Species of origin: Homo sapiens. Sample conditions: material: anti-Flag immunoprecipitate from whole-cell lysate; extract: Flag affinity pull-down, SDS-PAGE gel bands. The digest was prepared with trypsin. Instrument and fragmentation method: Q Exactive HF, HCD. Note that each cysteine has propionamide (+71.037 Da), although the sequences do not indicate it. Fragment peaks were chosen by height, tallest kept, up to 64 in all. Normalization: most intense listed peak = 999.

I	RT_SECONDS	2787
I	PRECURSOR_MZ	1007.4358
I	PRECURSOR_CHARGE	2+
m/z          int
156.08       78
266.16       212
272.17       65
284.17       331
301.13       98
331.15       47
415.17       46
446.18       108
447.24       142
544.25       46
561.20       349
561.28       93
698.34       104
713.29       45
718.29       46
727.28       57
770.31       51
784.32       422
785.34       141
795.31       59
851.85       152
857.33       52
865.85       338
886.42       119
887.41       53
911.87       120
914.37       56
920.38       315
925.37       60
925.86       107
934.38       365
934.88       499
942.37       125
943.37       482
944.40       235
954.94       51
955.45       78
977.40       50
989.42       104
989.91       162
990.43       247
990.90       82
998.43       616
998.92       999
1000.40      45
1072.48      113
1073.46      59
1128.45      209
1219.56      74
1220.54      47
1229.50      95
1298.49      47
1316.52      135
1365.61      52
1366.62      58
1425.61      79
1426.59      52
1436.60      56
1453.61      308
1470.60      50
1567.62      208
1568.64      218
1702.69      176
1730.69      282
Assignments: 284.17 y2+ +HK, 447.24 y3+ +Y, 561.28 y4+ +N, 698.34 y5+ +H, 886.42 y7+ +TS, 1072.48 y9+ +GE, 1219.56 y10+ +F, 1366.62 y11+ +F, 331.15 b2+ +CR, 446.18 b3+ +D, 561.20 b4+ +D, 795.31 b6+ +SF, 942.37 b7+ +F, 1128.45 b9+ +GE, 1229.50 b10+ +T, 1316.52 b11+ +S, 727.28 b12++ +H, 1567.62 b13+ +N, 784.32 b13++, 1730.69 b14+ +Y, 865.85 b14++, 934.38 b15++ +H, 266.16 y2-H2O+, 544.25 y4-NH3+, 1436.60 y12-NH3+, 925.37 b7-NH3+, 1298.49 b11-H2O+, 718.29 b12-H2O++, 857.33 b14-NH3++, 925.86 b15-NH3++, 1702.69 a14+, 998.43 precursor-H2O++, 998.92 precursor-NH3++, 301.13 internal YH, 934.88 b15++ iso1, 1568.64 b13+ iso1
Peptide candidates: {"CRDDSFFGETSHNYHK": 0.99}
Monoisotopic mass: 2012.8435 Da
Share of listed intensity explained: 68%
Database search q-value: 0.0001
Source protein: Matrin-3 (MATR3, P43243)
Residues: 230-245